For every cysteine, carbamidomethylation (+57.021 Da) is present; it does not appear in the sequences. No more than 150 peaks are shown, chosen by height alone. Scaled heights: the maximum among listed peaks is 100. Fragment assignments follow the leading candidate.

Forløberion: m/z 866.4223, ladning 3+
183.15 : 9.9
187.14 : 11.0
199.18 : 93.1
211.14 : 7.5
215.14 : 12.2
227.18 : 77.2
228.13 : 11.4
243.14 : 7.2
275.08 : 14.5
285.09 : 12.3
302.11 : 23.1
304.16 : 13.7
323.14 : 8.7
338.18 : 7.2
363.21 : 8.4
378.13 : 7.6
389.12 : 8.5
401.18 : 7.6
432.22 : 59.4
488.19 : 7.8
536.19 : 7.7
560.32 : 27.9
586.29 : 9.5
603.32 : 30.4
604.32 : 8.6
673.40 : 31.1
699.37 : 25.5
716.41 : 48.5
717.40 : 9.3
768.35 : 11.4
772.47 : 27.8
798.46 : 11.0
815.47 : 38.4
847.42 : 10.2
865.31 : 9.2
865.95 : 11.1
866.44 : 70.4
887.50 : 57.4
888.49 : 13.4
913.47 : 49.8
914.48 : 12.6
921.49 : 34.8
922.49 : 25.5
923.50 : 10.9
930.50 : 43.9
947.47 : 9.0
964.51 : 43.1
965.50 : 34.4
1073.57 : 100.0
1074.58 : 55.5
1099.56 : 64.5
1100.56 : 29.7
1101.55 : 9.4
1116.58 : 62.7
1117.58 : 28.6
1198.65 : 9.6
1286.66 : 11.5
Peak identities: y2 at 304.16, y3 at 432.22, y4 at 603.32, y5 at 716.41, y6 at 815.47, y7 at 930.50, y8 at 1116.58, b2 at 227.18, b8 at 847.42, y4-NH3 at 586.29, y5-NH3 at 699.37, y7-NH3 at 913.47, y8-NH3 at 1099.56, a2 at 199.18, LGG internal at 228.13, NC internal at 275.08, WD internal at 302.11, NCN internal at 389.12, VWD internal at 401.18, NCNV internal at 488.19, y4 iso1 at 604.32, y7-NH3 iso1 at 914.48, y8-NH3 iso1 at 1100.56, y8-NH3 iso2 at 1101.55, y8 iso1 at 1117.58
Possible peptides: {"LLLGGYDDFNCNVWDVLK(carb)QER": "about even"}
Precursor neutral mass: 2596.245 Da

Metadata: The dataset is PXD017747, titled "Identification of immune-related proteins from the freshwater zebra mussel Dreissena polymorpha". This one is from Dreissena polymorpha. Proteolysis was carried out with trypsin. The instrument used was Q Exactive HF.